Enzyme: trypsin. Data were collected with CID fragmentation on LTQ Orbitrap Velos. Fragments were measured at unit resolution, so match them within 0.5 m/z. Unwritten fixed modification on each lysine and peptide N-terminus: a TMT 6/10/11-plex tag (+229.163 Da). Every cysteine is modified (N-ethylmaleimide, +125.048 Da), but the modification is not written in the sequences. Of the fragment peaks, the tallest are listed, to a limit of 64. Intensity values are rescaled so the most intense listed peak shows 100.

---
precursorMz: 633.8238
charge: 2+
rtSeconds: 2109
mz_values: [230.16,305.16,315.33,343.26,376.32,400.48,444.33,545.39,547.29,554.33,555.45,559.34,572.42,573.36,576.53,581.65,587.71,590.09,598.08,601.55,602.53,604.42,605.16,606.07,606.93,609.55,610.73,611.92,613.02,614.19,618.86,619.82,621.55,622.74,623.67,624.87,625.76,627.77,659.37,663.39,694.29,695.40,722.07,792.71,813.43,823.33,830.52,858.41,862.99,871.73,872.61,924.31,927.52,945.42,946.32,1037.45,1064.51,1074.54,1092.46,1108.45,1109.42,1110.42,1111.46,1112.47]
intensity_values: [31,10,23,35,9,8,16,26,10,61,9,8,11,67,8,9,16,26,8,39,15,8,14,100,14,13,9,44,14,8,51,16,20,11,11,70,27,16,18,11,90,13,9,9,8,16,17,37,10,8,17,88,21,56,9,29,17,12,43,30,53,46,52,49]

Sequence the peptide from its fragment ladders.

Neutral precursor mass: 1265.633 Da, from m/z 633.8238 at charge 2+.

y-ion series, C-terminus onward, starting at 19.018 (water plus a proton):
y(n) 694.29: +675.27 = residues left unassigned
y(n) 823.33: +129.04 = E
y(n) 924.31: +100.98 = T
MH+ - last y ion: 342.33 = L/I with the terminal +229.16

b series (read from the N-terminus; start 1.007, a proton):
b1 343.26: +342.25 = L/I with the terminal +229.16
b2 444.33: +101.07 = T
b3 573.36: +129.03 = E
b5 858.41: +285.05 = possibly C(+125.05) + G, or E + R, or V + W (order not shown)
b6 945.42: +87.01 = S
b7 1092.46: +147.04 = F
Difference between MH+ less water and the last b ion: 156.17 = R

Reading, N- to C-terminus: LTE[285.05 Da]SFR (unresolved stretches are given as masses). L is written for L/I.

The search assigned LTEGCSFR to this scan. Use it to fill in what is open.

The gap of 285.05 is GC(nem), calculated 285.078.
Peptide mass: 1265.628 Da (calculated).

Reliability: almost certain, 99%
Explained peaks: 305.16 y2-NH3, 315.33 a1, 343.26 b1, 444.33 b2, 545.39 a3, 573.36 b3, 624.87 prec-H2O(2+), 694.29 y5, 695.40 y5 13C, 823.33 y6, 858.41 b5, 924.31 y7, 927.52 b6-H2O, 945.42 b6, 946.32 b6 13C, 1064.51 a7, 1074.54 b7-H2O, 1092.46 b7